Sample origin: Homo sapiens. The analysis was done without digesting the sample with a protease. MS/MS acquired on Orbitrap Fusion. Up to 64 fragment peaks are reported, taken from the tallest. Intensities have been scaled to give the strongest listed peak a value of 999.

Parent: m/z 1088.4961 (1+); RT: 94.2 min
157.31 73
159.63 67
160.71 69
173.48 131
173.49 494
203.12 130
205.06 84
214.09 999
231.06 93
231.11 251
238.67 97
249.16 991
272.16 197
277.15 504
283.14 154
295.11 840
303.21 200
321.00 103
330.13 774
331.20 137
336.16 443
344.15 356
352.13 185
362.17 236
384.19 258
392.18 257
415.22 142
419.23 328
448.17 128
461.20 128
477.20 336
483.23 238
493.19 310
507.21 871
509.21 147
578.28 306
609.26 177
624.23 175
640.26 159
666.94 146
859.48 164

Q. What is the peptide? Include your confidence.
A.
- YIDDVFM[+15.9949]GL [0.99]

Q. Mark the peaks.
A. [(249.16, "a2"), (272.16, "y3-CH4SO"), (277.15, "b2"), (330.13, "int(DDV)"), (336.16, "y3"), (344.15, "int(IDD)"), (352.13, "int(FM[+15.9949]G)"), (362.17, "int(DVF)"), (392.18, "b3"), (419.23, "y4-CH4SO"), (477.20, "int(DDVF)"), (483.23, "y4"), (507.21, "b4"), (509.21, "int(DVFM[+15.9949])")]

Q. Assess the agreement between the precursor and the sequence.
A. Expected m/z 1088.4969; deviation -0.7 ppm.

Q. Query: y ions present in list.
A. y3 and y4.

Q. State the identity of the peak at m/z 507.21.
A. For m/z 507.21, the assignment is b4: the first 4 residues (YIDD), charge 1+.

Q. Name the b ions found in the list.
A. b2, b3 and b4.